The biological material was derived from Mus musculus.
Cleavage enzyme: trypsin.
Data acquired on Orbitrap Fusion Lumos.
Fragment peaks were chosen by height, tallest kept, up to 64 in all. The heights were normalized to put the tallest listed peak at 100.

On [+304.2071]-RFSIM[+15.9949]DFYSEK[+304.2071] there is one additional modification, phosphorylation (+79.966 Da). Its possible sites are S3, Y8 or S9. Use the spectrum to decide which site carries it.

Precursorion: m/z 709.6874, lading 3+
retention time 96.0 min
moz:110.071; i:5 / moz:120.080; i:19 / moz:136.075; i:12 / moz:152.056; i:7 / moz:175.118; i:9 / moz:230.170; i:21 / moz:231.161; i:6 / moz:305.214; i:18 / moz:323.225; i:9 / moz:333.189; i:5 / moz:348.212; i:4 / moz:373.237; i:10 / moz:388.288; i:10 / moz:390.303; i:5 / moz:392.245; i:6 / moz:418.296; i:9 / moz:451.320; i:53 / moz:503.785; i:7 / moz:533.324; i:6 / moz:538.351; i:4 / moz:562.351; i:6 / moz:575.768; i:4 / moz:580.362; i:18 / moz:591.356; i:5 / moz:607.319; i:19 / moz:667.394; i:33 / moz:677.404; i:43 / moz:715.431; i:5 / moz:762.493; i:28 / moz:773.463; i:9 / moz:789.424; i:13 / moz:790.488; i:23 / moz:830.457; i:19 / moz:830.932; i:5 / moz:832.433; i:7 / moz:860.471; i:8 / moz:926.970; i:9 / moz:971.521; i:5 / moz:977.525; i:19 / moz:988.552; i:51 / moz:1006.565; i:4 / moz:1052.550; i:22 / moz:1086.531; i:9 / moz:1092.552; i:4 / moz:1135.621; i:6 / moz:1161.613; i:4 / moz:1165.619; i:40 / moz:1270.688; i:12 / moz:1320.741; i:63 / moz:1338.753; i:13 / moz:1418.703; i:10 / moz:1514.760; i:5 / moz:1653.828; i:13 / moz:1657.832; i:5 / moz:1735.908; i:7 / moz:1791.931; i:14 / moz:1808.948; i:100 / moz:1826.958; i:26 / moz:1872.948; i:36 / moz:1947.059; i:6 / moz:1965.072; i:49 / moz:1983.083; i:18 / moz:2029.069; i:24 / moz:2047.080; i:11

Evidence: b6^2 at 575.768, y4 at 830.457 and y5 at 977.525. Fits S3. Does not fit Y8. The fragment evidence, y3 at 667.394, y4 at 830.457 and y5 at 977.525, agrees with S3 but not with S9. The modification is on S3: [+304.2071]-RFS[+79.9663]IM[+15.9949]DFYSEK[+304.2071].

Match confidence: high, 99%
Matched peaks:
  451.32 y1
  580.36 y2
  667.39 y3
  830.46 y4
  977.53 y5
  1092.55 y6
  231.16 b1^2
  575.77 b6^2
  562.35 y2-H2O
  591.36 b2-NH3
  677.40 b3-H3PO4
  790.49 b4-H3PO4
  1052.55 b6-H3PO4
  1086.53 b6-CH4SO
  120.08 immonium F
  136.08 immonium Y
  305.21 tag ion